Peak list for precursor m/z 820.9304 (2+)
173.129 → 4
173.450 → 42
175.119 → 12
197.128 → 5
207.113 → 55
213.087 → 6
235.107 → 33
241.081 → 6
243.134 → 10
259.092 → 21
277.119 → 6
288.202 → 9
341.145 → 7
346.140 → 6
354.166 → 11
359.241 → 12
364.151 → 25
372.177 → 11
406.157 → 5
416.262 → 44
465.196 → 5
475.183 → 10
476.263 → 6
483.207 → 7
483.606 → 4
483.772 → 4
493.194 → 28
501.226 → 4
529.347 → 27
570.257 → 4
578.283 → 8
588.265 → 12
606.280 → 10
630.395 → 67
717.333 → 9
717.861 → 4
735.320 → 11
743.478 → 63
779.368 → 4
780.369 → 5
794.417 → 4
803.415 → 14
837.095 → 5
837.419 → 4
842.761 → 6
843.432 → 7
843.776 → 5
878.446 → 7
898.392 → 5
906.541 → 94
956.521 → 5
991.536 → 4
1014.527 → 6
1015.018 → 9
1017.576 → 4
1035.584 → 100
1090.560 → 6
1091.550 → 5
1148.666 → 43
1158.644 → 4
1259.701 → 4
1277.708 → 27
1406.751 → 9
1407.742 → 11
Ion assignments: 175.119 is y_1, 288.202 is y_2, 359.241 is y_3, 416.262 is y_4, 529.347 is y_5, 630.395 is y_6, 743.478 is y_7, 906.541 is y_8, 1035.584 is y_9, 1148.666 is y_10, 1277.708 is y_11, 1406.751 is y_12, 235.107 is b_2, 364.151 is b_3, 493.194 is b_4, 606.280 is b_5, 735.320 is b_6, 898.392 is b_7, 1017.576 is y_9-H2O, 1259.701 is y_11-H2O, 346.140 is b_3-H2O, 475.183 is b_4-H2O, 588.265 is b_5-H2O, 207.113 is a_2, 465.196 is a_4, 578.283 is a_5, 241.081 is int EE-H2O, 243.134 is int EL, 259.092 is int EE, 277.119 is int FE, 354.166 is int EEL-H2O, 372.177 is int EEL
Candidate sequences:
- SFEELEYLTLGALR: 99%
Formula: C75H117N17O24; Monoisotopic mass: 1639.8457 Da; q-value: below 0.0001; From protein: Probable nitronate monooxygenase (CLOSTASPAR_01148, C0CVZ4); Position in protein: 249-262; Measured neutral mass: 1639.846 Da; Residues whose order the peaks leave open: S1-F2

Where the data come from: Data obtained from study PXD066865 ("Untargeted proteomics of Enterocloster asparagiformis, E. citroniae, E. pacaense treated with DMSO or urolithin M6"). Sample conditions: material: cell lysate; treatment: vehicle (DMSO); time: 4 h. The peptides come from proteins digested with trypsin. The data come from Orbitrap Fusion.